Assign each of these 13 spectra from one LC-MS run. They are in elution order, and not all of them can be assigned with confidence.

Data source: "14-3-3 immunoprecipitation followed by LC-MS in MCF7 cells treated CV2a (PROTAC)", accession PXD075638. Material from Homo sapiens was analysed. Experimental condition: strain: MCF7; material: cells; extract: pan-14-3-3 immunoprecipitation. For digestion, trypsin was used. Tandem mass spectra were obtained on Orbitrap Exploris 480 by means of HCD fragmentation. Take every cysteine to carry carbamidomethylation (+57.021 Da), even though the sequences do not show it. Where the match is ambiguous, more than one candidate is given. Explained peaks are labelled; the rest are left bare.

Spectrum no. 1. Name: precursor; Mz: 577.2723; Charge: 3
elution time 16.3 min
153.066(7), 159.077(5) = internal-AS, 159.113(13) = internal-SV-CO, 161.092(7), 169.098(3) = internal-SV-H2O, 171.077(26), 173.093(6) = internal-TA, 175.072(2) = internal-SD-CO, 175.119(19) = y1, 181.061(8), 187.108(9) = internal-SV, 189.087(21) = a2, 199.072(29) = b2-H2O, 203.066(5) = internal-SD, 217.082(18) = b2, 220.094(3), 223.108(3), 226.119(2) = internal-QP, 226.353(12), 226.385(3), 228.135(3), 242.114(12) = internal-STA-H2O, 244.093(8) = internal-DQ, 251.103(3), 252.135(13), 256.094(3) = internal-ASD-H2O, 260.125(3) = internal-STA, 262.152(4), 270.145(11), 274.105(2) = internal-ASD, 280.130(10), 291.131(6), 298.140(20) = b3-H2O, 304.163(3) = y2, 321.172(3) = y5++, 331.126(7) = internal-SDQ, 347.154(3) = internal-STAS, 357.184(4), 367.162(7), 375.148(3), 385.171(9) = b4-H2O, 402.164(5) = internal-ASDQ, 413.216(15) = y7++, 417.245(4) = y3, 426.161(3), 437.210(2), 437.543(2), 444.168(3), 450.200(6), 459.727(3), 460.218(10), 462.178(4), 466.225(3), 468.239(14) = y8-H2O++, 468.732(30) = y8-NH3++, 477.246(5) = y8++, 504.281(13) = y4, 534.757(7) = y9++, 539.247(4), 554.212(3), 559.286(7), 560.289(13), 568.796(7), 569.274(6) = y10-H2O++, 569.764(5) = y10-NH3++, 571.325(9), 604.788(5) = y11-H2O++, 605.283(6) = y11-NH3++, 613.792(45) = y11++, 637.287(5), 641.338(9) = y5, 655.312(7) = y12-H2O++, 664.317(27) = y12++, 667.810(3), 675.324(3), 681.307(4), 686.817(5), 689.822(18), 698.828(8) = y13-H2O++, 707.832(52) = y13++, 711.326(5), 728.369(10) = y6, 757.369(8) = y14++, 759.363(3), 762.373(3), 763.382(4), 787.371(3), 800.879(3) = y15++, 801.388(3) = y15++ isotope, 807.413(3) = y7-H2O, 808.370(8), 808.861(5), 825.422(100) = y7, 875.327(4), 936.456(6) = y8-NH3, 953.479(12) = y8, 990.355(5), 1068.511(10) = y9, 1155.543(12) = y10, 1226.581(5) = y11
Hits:
1. ESVSTASDQPSHSLER: very high
Modifications: none; Precursor mass error: +2.1 ppm; Cleavages seen: 15 of 15; Species: Homo sapiens

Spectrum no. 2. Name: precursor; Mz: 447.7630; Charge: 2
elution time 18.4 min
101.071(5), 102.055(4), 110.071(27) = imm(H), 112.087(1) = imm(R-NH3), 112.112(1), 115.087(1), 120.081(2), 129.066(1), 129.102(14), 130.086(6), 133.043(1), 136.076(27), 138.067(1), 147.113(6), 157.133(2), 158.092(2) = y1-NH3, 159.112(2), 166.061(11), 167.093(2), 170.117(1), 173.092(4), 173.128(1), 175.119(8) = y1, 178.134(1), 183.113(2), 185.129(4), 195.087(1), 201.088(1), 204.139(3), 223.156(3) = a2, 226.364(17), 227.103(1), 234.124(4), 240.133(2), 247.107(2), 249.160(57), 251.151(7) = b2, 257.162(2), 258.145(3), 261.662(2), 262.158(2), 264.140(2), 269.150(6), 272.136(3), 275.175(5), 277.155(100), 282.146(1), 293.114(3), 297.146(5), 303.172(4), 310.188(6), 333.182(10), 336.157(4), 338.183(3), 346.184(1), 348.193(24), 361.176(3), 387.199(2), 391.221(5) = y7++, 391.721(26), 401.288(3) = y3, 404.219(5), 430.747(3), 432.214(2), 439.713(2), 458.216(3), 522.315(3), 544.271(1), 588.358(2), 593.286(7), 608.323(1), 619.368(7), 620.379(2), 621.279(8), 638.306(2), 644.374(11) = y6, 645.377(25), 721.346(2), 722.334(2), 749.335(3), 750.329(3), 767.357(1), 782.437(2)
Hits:
1. IHGADIIR: high
Modifications: none; Precursor mass error: +3.5 ppm; Cleavages seen: 4 of 7; Species: Homo sapiens

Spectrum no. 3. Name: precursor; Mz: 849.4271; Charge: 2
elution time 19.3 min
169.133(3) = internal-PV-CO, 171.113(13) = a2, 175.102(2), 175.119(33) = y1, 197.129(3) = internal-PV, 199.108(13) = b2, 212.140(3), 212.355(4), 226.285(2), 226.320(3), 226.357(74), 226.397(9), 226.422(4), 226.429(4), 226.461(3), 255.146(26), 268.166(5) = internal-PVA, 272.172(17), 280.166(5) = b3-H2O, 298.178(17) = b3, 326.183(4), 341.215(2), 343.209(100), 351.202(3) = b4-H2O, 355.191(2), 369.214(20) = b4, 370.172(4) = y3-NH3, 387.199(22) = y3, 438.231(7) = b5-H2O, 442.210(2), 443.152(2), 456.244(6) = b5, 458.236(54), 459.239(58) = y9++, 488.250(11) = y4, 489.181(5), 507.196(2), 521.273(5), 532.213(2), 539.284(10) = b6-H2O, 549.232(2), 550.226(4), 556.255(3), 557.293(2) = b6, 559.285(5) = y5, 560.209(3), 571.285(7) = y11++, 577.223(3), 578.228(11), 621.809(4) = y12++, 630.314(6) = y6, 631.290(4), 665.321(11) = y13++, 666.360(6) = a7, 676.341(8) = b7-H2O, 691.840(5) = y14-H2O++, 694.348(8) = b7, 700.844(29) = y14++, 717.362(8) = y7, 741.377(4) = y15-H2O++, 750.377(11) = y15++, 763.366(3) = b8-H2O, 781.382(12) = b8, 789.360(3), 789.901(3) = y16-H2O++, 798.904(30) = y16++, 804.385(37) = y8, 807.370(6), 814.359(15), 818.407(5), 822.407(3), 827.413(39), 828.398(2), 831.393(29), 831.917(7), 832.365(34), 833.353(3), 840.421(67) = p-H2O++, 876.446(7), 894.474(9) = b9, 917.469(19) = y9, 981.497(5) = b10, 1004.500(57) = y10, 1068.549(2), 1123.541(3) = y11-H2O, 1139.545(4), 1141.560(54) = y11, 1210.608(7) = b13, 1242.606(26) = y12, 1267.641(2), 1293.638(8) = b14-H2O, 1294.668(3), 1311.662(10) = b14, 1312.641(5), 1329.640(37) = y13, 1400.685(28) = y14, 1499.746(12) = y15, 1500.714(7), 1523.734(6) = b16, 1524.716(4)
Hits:
1. TPVASTHSISSAATPDR: very high
Modifications: none; Precursor mass error: +1.0 ppm; Cleavages seen: 15 of 16; Species: Homo sapiens

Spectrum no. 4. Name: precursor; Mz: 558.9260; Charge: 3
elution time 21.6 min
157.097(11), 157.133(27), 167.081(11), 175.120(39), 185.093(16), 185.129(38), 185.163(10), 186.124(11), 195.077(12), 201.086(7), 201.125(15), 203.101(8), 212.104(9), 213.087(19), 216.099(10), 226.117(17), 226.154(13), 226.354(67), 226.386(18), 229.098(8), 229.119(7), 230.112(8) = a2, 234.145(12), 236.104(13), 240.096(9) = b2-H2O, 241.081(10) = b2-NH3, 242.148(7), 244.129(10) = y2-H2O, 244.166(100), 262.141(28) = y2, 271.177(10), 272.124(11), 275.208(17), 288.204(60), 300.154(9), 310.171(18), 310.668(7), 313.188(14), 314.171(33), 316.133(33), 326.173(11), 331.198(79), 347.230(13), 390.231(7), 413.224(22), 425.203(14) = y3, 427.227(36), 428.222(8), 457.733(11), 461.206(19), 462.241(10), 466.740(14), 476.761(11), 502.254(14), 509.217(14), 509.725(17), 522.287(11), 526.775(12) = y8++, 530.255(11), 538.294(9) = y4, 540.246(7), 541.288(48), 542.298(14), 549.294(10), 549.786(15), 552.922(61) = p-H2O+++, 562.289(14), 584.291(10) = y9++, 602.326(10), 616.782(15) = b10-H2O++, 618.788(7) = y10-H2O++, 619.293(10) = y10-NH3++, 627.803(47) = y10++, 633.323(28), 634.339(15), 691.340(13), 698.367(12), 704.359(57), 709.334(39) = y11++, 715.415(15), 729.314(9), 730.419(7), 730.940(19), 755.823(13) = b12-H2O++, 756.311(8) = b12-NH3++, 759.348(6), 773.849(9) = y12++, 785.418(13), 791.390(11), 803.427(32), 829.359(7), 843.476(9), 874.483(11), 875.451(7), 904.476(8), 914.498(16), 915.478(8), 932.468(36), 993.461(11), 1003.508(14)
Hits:
1. QEYSDRETQLYDK: very high
Modifications: none; Precursor mass error: +1.7 ppm; Cleavages seen: 8 of 12; Species: Homo sapiens

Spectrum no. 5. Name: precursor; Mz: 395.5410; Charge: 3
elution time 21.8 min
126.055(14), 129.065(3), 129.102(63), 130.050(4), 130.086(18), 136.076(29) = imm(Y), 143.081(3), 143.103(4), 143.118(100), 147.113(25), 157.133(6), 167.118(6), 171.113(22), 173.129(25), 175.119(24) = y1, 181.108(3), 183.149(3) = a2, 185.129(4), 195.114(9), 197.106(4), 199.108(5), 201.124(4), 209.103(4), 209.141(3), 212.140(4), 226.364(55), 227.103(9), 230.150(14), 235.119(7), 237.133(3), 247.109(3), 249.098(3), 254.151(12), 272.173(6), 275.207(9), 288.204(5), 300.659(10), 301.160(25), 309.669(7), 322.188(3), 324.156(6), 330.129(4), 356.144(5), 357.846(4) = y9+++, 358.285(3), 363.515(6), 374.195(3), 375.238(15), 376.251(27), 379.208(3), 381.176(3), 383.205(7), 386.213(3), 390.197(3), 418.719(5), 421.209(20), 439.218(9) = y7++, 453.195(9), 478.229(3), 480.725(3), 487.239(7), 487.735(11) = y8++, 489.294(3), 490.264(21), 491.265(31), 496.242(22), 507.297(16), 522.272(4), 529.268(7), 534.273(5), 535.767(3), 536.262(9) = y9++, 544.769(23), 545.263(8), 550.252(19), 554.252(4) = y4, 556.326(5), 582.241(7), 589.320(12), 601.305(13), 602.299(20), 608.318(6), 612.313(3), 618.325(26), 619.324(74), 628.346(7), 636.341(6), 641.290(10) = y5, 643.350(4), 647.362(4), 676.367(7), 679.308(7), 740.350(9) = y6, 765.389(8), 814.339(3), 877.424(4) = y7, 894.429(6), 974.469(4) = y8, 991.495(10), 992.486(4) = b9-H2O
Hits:
1. LPPHVSDYTR: high
Modifications: none; Precursor mass error: +2.2 ppm; Cleavages seen: 7 of 9; Species: Homo sapiens

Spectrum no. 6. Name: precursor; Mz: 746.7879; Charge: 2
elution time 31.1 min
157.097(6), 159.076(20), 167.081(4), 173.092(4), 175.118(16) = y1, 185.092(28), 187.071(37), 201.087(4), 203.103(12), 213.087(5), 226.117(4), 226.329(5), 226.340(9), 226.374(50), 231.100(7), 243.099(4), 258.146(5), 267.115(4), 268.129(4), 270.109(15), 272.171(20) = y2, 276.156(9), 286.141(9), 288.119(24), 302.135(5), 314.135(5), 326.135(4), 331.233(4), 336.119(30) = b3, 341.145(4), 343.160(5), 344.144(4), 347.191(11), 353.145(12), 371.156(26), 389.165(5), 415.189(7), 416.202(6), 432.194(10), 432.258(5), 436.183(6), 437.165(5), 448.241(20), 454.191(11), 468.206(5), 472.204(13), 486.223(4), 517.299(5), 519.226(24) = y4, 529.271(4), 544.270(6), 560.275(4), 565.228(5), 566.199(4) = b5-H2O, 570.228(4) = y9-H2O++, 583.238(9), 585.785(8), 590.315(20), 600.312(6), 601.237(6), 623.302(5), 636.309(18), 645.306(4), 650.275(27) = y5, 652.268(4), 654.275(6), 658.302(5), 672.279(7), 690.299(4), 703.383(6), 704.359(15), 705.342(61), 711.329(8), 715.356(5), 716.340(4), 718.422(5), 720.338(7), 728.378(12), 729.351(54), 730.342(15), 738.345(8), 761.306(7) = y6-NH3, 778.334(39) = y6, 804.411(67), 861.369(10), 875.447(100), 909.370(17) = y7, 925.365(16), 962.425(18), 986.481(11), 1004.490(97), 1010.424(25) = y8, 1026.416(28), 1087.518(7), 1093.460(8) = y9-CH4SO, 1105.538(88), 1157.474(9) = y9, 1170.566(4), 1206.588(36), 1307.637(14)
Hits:
1. GDYM(ox)TMQMSCPR: moderate
2. GDYMTM(ox)QMSCPR: very low
Species: Homo sapiens
Likely co-fragmented peptide: GETTTEAVDAATAEK [z=2] - 187.071 b2, 276.156 y2, 288.119 b3, 347.191 y3, 389.165 b4, 448.241 y4, 590.315 y6, 705.342 y7, 804.411 y8, 875.447 y9, 1004.490 y10, 1105.538 y11, 1206.588 y12, 1307.637 y13

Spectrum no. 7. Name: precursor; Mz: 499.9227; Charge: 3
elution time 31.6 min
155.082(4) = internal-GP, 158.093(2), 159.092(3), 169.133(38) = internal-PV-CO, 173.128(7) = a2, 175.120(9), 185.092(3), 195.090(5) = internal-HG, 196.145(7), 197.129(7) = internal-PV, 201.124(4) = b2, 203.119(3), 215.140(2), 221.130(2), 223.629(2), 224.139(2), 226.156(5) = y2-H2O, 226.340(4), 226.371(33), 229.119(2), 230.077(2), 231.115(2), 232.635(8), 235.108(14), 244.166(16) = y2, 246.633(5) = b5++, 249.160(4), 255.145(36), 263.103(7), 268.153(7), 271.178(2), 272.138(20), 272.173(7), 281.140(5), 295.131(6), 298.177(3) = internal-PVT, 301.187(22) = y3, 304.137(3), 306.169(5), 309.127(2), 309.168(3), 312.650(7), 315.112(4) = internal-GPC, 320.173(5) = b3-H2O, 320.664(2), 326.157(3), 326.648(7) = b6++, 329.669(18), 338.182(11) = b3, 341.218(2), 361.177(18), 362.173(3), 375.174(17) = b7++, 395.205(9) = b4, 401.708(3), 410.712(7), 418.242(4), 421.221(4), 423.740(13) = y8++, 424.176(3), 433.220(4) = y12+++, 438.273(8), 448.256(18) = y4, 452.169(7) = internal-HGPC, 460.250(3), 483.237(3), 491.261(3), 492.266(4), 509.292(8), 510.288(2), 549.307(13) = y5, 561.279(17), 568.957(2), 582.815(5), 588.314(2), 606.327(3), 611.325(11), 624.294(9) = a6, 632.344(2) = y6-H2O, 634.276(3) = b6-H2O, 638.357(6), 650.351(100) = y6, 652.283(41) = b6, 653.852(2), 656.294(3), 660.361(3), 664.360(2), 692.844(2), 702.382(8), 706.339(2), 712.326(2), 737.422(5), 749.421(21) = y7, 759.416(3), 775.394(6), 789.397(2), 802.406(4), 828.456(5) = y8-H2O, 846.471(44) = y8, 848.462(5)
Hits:
1. SLHGPCPVTTFGPK: very high
Modifications: only the fixed ones; Precursor mass error: +1.1 ppm; Cleavages seen: 11 of 13; Species: Homo sapiens
Likely co-fragmented peptide: DFVEAPPPK [z=2] - 263.103 b2, 341.218 y3, 362.173 b3, 438.273 y4, 737.422 y7

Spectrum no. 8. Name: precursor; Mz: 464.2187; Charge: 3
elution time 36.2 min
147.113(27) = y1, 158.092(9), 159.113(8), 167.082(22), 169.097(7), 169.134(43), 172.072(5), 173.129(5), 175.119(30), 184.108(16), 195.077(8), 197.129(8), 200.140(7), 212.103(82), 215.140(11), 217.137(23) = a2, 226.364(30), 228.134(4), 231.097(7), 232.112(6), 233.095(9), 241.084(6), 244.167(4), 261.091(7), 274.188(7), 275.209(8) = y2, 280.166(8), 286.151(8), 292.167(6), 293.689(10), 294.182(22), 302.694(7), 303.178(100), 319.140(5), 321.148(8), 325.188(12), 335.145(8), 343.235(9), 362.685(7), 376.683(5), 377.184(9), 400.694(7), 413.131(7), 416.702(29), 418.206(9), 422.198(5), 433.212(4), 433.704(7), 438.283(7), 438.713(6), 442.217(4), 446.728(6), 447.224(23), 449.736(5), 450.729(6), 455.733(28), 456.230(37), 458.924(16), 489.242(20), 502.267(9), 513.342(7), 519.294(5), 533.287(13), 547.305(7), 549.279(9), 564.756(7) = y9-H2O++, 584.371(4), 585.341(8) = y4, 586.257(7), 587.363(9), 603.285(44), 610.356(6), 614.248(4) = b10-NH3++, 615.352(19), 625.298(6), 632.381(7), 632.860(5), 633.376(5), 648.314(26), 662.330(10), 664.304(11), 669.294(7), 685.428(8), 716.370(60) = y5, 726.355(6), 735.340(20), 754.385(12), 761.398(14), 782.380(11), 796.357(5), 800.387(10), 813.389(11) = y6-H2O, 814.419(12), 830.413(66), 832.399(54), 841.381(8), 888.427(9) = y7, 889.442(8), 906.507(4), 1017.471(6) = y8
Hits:
1. LMEEGDMFYKK: high
Modifications: none; Precursor mass error: +2.4 ppm; Cleavages seen: 6 of 10; Species: Homo sapiens

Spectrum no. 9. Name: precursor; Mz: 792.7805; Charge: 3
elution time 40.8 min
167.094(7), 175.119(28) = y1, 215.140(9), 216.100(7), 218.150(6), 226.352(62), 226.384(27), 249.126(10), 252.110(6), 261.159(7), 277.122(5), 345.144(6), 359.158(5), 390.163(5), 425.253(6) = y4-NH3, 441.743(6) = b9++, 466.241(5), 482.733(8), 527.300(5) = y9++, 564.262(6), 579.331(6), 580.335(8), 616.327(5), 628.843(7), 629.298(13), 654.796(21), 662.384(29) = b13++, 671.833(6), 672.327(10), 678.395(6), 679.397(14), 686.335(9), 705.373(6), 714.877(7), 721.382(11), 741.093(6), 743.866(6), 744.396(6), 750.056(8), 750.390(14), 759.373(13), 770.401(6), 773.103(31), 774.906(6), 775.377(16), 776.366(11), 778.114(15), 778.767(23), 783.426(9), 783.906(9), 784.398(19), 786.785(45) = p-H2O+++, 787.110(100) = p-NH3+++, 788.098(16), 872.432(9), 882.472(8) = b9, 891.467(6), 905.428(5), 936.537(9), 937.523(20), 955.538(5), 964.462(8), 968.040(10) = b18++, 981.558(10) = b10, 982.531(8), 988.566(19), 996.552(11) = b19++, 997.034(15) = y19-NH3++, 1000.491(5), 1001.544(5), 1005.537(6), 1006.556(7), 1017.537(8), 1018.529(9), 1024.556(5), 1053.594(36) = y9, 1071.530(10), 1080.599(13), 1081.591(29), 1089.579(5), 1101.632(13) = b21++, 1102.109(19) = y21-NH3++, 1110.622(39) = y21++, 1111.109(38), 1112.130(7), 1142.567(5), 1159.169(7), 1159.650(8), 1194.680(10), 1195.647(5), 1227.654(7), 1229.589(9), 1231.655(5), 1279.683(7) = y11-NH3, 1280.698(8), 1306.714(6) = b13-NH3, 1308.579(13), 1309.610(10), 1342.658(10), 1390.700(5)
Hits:
1. RPLSQATGAVVSRPVTWQGPLR: high
Modifications: none; Precursor mass error: +0.5 ppm; Cleavages seen: 7 of 21; Species: Homo sapiens

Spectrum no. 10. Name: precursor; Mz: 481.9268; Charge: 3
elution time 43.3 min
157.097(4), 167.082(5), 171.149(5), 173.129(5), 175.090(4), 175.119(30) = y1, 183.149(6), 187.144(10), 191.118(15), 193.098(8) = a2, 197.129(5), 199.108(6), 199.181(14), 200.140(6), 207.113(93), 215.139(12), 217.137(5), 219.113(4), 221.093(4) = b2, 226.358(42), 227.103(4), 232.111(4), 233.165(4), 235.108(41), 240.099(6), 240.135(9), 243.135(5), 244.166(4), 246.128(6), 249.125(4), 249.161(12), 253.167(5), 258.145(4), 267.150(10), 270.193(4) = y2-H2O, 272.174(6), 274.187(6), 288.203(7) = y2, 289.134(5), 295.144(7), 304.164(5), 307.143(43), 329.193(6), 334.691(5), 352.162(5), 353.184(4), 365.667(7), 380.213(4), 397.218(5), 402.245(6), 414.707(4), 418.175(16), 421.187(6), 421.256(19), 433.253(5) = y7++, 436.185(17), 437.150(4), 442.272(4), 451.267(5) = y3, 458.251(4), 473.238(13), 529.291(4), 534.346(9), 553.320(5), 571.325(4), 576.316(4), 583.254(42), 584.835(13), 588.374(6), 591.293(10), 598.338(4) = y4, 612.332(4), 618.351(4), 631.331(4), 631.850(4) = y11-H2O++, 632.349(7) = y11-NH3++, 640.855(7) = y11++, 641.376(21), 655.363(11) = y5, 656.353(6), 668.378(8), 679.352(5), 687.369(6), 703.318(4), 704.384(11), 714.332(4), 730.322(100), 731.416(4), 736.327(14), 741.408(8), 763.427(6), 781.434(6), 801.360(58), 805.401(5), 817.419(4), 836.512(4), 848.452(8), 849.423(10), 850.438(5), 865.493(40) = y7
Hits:
1. YGTEKPLGFYIR: high
Modifications: none; Precursor mass error: +1.9 ppm; Cleavages seen: 8 of 11; Species: Homo sapiens
Likely co-fragmented peptide: YAFFECK [z=2] - 235.108 b2, 307.143 y2, 436.185 y3, 583.254 y4, 730.322 y5, 801.360 y6

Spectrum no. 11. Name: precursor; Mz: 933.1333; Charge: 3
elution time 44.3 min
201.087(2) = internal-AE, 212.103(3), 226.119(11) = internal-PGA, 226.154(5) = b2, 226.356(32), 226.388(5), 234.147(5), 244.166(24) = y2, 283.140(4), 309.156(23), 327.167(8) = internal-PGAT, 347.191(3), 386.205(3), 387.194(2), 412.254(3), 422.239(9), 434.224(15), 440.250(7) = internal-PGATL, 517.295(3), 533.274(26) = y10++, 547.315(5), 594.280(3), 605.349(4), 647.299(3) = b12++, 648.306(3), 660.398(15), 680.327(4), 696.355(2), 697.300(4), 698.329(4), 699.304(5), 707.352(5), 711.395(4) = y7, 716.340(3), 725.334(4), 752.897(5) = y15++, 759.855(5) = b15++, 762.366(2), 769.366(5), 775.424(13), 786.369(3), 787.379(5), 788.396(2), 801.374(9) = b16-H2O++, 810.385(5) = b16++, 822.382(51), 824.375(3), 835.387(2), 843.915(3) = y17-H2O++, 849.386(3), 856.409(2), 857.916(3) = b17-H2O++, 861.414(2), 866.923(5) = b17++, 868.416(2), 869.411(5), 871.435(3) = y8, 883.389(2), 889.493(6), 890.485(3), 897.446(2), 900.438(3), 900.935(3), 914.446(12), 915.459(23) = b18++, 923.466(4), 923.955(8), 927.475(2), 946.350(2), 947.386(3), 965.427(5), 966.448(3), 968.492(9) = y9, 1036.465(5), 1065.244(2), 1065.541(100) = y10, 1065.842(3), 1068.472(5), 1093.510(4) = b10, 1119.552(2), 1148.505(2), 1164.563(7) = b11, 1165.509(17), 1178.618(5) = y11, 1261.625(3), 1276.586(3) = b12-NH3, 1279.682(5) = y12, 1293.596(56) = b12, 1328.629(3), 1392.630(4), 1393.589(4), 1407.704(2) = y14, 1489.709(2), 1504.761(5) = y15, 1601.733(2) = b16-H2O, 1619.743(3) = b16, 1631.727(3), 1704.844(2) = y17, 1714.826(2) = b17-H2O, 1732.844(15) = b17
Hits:
1. KPPTGPEEEQAEPGATLPPCPAALDPK: high
Modifications: only the fixed ones; Precursor mass error: +5.0 ppm; Cleavages seen: 12 of 26; Species: Homo sapiens

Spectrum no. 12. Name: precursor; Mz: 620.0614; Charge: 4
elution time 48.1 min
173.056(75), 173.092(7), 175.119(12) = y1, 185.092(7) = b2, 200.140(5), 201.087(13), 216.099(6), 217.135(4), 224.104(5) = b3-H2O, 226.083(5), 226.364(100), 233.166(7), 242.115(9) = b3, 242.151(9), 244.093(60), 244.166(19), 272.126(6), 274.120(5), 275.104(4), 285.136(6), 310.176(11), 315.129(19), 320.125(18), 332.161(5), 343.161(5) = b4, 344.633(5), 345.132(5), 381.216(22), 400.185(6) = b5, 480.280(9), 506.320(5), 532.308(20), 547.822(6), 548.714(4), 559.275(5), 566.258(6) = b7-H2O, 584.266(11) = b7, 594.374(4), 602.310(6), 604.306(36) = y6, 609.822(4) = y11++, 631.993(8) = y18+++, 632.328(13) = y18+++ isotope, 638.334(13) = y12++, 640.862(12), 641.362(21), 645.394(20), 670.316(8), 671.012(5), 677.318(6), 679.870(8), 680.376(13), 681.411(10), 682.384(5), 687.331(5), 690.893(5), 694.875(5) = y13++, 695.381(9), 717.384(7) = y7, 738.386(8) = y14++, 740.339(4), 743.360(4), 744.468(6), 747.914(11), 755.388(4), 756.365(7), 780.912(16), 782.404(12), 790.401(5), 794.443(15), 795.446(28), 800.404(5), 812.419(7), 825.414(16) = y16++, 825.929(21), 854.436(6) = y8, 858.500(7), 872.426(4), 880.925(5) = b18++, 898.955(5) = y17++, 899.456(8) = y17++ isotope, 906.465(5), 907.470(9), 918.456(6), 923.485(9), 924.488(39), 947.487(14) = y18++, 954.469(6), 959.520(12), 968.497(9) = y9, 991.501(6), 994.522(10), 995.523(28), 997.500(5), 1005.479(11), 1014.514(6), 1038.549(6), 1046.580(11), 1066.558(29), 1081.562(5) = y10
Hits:
1. SPGTGPSPFSSSLGHLNHLGGSLDR: very high
Modifications: none; Precursor mass error: +2.8 ppm; Cleavages seen: 17 of 24; Species: Homo sapiens

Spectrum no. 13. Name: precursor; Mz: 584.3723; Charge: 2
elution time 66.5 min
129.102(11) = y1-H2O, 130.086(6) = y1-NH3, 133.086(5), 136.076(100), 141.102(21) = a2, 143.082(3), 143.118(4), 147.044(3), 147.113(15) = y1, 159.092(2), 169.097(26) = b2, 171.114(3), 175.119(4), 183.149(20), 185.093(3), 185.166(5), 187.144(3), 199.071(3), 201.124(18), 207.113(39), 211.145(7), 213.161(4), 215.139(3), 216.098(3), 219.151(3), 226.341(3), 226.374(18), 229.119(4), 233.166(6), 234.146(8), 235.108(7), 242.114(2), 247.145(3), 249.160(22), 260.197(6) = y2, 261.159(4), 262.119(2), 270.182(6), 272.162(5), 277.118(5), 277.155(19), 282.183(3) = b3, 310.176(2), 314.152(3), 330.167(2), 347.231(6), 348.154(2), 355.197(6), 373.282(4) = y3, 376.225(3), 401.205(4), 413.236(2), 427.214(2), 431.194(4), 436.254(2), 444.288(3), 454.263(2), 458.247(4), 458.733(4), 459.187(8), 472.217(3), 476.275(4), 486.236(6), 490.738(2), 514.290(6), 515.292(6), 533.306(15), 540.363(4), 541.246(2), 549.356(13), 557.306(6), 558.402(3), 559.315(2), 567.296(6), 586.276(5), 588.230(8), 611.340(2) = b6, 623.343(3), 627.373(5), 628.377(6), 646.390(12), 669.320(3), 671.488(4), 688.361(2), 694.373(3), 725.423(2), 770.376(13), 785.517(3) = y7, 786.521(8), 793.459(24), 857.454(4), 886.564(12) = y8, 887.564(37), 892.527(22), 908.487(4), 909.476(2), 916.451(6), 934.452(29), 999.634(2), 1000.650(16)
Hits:
1. APITDIAIIIK: high
Modifications: none; Precursor mass error: +2.2 ppm; Cleavages seen: 7 of 10; Species: Homo sapiens